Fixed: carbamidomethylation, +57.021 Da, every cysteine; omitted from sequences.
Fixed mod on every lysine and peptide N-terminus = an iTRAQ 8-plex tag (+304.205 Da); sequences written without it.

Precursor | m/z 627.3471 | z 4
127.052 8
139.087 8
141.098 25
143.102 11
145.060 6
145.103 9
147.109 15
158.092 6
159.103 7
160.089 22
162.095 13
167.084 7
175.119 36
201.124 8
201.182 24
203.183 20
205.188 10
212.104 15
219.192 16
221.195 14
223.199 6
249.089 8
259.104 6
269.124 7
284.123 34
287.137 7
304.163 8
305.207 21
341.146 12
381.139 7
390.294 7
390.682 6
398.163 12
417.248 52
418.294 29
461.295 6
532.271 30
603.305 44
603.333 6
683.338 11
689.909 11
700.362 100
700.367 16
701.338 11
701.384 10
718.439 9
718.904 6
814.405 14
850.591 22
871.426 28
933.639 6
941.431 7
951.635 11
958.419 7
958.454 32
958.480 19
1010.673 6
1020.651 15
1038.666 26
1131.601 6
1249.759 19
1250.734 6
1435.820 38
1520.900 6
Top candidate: LKTSPNEGLSGNPADLER, 99%
PTMs: only the fixed ones; Calculated mass: 2505.3648 Da; Intensity explained: 65%; Bonds covered: 16 of 17; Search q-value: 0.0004; Observed mass: 2505.359 Da; Order not shown by the fragments: P5-N6
Assigned peaks: 175.119 = y1 | 304.163 = y2 | 417.248 = y3 | 532.271 = y4 | 603.305 = y5 | 700.362 = y6 | 814.405 = y7 | 871.426 = y8 | 958.454 = y9 | 418.294 = b1 | 850.591 = b2 | 951.635 = b3 | 1038.666 = b4 | 1249.759 = b6 | 689.909 = b7^2+ | 1435.820 = b8 | 158.092 = y1-NH3 | 287.137 = y2-NH3 | 683.338 = y6-NH3 | 941.431 = y9-NH3 | 933.639 = b3-H2O | 1020.651 = b4-H2O | 1010.673 = a4 | 145.060 = internal SG | 201.124 = internal LS | 212.104 = internal PN | 259.104 = internal SGN | 269.124 = internal GNP | 284.123 = internal PAD | 341.146 = internal PNE | 398.163 = internal PNEG | 718.439 = internal KTSP

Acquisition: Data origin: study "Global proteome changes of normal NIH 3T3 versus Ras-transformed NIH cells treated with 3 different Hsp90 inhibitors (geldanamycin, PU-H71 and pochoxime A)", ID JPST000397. Origin (species): Mus musculus. Recorded for this sample: material: cultured fibroblast cells; time: 24 h treatment; medium: DMEM with 10% fetal bovine serum; mixed in run: normal NIH-3T3 and Ras-transformed NIH-3T3 cells treated with vehicle (DMSO), geldanamycin, PU-H71 or pochoxime A. The protease here was trypsin. The data come from TripleTOF 5600.